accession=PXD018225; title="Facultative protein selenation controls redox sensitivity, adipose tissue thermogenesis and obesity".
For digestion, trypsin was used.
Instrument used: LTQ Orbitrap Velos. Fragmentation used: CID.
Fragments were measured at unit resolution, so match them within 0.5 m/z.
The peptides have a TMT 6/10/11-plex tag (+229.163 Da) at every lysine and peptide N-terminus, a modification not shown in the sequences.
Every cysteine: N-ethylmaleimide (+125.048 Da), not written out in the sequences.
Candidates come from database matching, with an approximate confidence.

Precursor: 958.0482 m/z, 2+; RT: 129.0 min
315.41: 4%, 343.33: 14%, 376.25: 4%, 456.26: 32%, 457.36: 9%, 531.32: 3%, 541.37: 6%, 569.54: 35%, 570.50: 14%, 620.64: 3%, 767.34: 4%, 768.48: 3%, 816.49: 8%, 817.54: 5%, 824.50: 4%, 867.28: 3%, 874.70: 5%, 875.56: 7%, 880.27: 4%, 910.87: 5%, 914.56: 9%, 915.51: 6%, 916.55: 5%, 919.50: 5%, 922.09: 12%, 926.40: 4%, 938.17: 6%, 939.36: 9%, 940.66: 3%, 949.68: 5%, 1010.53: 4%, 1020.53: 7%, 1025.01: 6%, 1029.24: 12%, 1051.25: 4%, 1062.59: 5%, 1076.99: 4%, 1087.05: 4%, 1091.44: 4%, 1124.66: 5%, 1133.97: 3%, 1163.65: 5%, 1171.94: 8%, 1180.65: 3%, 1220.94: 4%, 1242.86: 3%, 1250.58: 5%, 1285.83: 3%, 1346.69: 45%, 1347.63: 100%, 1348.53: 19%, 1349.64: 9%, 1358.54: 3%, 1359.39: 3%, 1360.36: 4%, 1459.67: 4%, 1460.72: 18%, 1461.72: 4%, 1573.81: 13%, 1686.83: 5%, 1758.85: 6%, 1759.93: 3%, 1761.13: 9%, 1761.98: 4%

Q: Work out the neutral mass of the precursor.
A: From (m/z − 1.00728) × 2 we get 1914.082 Da.

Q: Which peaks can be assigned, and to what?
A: a1 at 315.41, b1 at 343.33, y1 at 376.25, b2 at 456.26, b2 isotope at 457.36, y5++ at 531.32, b3 at 569.54, b3 isotope at 570.50, y3 at 767.34, y4 at 914.56, y4 isotope at 915.51, y8 at 1346.69, y9 at 1459.67

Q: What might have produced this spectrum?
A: LLLPSTFFCYK
ID confidence: very high, 99%
Alternatives: none

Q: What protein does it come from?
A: E3 SUMO-protein ligase RanBP2 (Ranbp2, Q9ERU9), residues 2488 to 2498.

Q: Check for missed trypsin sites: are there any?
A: No, none.

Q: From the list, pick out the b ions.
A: b1, b2 and b3.